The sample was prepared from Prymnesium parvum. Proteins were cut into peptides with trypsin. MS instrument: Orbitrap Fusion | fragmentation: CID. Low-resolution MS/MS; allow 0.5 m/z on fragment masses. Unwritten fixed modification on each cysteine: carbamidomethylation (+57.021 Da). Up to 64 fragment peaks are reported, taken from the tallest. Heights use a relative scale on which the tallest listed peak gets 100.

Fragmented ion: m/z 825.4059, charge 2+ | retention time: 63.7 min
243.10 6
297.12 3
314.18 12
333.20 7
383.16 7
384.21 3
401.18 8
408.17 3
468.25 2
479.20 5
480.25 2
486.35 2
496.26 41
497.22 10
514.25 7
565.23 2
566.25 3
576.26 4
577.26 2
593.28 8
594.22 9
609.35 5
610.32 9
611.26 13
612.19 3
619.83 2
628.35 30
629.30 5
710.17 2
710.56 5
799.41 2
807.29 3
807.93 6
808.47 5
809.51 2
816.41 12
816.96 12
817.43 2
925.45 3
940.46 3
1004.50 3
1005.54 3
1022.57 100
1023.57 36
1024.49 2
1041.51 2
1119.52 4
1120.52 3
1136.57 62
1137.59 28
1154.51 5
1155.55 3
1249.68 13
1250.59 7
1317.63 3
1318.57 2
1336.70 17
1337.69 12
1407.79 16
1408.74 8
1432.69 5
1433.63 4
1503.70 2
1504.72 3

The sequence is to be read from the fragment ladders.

The uncharged mass of the precursor at m/z 825.4059 (2+) is 1648.797 Da.

Take water plus a proton (19.018) as the start and read the y series from the C-terminus:
y? 333.20: +314.18 = a gap that may be K/Q + W (this step gives no order)
y? 496.26: +163.06 = Y
y? 609.35: +113.09 = L/I
y? 925.45: +316.10 = a gap that may be C(+57.02) + R (this step gives no order)
y? 1022.57: +97.12 = P
y? 1136.57: +114.00 = N
y? 1249.68: +113.11 = L/I
y? 1336.70: +87.02 = S
y? 1407.79: +71.09 = A
How far from the last y ion to MH+? 242.01 = a gap that may be E + L/I, or K/Q + N (this step gives no order)

Stepping through the b ions from the N-terminus, beginning from a proton (1.007):
b2 243.10: +242.09 = a gap that may be E + L/I, or K/Q + N (this step gives no order)
b3 314.18: +71.08 = A
b4 401.18: +87.00 = S
b5 514.25: +113.07 = L/I
b6 628.35: +114.10 = N
b? 940.46: +312.11 = possibly R + R
b? 1041.51: +101.05 = T
b? 1154.51: +113.00 = L/I
b? 1317.63: +163.12 = Y
b? 1432.69: +115.06 = D
b? 1503.70: +71.01 = A
Whole peptide (MH+, less water) minus the last b ion: 128.09 = K/Q

Across the two ladders, b 940.46 to the complement of y 925.45: 215.10 = a gap that may be K/Q + S, or N + T (this step gives no order)

These singly charged ions give only part of the sequence: [242.09 Da]ASLNP[215.10 Da]TLYDA(K/Q). Mass does not tell L from I, so L stands for either.

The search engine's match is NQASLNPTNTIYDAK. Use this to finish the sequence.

The gap of 242.09 is NQ, calculated 242.102.
The gap of 215.10 is TN, calculated 215.091.
Peptide mass: 1648.806 Da (calculated).

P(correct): 99%
Assignments:
ion	m/z
y(9)	1022.57
y(10)	1136.57
y(4)	496.26
y(9) iso1	1023.57
b(6)	628.35
y(12)	1336.70
y(13)	1407.79
y(11)	1249.68
b(6)-NH3	611.26
precursor-H2O²⁺	816.41
b(3)	314.18
y(12) iso1	1337.69
b(6)-H2O	610.32
y(13) iso1	1408.74
b(4)	401.18
b(4)-H2O	383.16
b(5)	514.25
y(3)	333.20
y(11) iso1	1250.59
b(2)	243.10
b(11)	1154.51
b(8)-H2O	808.47
y(5)	609.35
y(4)-NH3	479.20
b(13)	1432.69
b(6) iso1	629.30
y(10)-NH3	1119.52
b(13) iso1	1433.63
b(11) iso1	1155.55
b(3)-NH3	297.12
y(10)-NH3 iso1	1120.52
b(12)	1317.63
y(9)-NH3	1005.54
b(6)-NH3 iso1	612.19
y(9)-H2O	1004.50
y(8)	925.45
b(9)	940.46
b(12) iso1	1318.57
b(10)	1041.51
y(4)-NH3 iso1	480.25
b(14)	1503.70
a(5)	486.35